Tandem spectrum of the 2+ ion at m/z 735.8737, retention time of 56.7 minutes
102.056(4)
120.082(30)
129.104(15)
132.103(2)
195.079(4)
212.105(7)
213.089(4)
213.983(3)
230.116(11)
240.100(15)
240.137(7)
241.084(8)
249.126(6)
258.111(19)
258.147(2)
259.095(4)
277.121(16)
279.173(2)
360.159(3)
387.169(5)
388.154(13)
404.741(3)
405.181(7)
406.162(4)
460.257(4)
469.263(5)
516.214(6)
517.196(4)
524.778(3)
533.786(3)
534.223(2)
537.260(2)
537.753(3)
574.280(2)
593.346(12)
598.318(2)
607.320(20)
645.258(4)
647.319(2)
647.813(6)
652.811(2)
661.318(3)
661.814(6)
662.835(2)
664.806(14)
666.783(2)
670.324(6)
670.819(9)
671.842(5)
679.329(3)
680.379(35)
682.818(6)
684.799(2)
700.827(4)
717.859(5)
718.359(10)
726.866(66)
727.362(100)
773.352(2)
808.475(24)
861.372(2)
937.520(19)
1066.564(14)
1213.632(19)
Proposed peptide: QEFEEKSGRTFL
Assignment confidence: 99%
Close rivals: n/a
Modifications: none
Chemical formula: C65H99N17O22
Theoretical neutral mass: 1469.7151 Da
Backbone bonds with an ion: 9 of 11
Protein: RNA polymerase II subunit A C-terminal domain phosphatase SSU72 (SSU72, Q9NP77)
Protein positions: 177-188
Observed mass: 1469.733 Da
Residues whose order the peaks leave open: G8-T10
Marked peaks: 132.103 is y1, 279.173 is y2, 593.346 is y5, 680.379 is y6, 808.475 is y7, 404.741 is y7^2+, 937.520 is y8, 469.263 is y8^2+, 1066.564 is y9, 533.786 is y9^2+, 1213.632 is y10, 607.320 is y10^2+, 671.842 is y11^2+, 258.111 is b2, 405.181 is b3, 534.223 is b4, 670.324 is b11^2+, 460.257 is y8-18^2+, 524.778 is y9-18^2+, 598.318 is y10-18^2+, 662.835 is y11-18^2+, 240.100 is b2-18, 241.084 is b2-17, 387.169 is b3-18, 388.154 is b3-17, 516.214 is b4-18, 517.196 is b4-17, 645.258 is b5-18, 773.352 is b6-18, 861.372 is b7-17, 537.260 is b9-18^2+, 537.753 is b9-17^2+, 661.318 is b11-18^2+, 661.814 is b11-17^2+, 230.116 is a2, 726.866 is prec-18^2+, 727.362 is prec-17^2+, 240.137 is int. EK-18, 249.126 is int. TF, 258.147 is int. EK, 259.095 is int. EE, 277.121 is int. EF, 406.162 is int. EFE, 102.056 is E immonium, 120.082 is F immonium, 670.819 is b11^2+ isotope

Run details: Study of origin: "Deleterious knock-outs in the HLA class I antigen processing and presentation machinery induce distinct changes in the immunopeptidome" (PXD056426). The origin of the sample is Homo sapiens. Sample conditions: strain: HAP1; material: cultured cells; extract: HLA class I immunopeptides (W6/32 immunoprecipitation). Which protease was used? None; the peptides were measured undigested. How were the spectra acquired? On Q Exactive HF, using HCD.